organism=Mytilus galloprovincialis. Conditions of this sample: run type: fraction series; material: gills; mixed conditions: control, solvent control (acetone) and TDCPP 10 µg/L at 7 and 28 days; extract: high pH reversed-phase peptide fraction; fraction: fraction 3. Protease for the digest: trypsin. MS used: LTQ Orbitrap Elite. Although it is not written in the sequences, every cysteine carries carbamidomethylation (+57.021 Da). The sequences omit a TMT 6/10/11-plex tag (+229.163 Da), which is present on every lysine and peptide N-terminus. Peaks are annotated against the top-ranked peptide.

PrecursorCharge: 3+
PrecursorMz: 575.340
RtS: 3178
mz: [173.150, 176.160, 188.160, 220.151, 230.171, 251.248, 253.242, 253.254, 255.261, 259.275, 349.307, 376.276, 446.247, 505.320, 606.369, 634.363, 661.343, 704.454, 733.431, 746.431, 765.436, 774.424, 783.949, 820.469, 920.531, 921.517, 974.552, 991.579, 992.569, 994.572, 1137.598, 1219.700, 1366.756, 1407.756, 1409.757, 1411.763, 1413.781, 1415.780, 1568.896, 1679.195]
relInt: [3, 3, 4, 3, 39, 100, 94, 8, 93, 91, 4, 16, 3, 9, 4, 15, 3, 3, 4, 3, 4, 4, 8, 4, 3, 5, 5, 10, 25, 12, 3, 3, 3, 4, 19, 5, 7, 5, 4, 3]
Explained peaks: 230.171 -> intact tag; 376.276 -> y1; 505.320 -> y2; 634.363 -> y3; 733.431 -> y4; 820.469 -> y5; 921.517 -> y6; 974.552 -> b5-NH3; 991.579 -> b5; 1137.598 -> y8; 1219.700 -> b7
Hits: {"KSETSVEEK": "90%"}
Molecular formula: C66[13C]12H133N14[15N]3O25; Calculated monoisotopic mass: 1722.9972 Da; Intensity explained: 18%; Bond coverage: 7 of 8; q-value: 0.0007; Protein match: Peroxin-19 (MGAL_10B046529, A0A8B6H8H9); Observed mass: 1722.998 Da